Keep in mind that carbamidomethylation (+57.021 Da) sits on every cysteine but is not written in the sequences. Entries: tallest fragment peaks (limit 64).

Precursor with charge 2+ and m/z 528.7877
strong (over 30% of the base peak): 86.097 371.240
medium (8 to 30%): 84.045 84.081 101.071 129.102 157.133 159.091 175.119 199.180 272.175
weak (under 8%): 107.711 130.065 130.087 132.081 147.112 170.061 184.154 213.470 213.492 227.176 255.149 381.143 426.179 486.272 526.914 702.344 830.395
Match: LLQTDDPVR (prob. 99%)
PTMs: none
Mass error: -0.3 ppm
Backbone bonds with an ion: 5 of 8
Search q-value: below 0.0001
Identified fragments: Imm-Q-NH3 84.045 | Imm-L/I 86.097 | Imm-Q 101.071 | y1 175.119 | a2 199.180 | b2 227.176 | y3 371.240 | y4 486.272 | y6 702.344 | y7 830.395

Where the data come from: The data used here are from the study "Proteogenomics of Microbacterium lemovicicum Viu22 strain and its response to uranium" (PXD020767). Taxon: Microbacterium sp. LEw-1055. For digestion, trypsin was used. The peptides were measured on Q Exactive HF.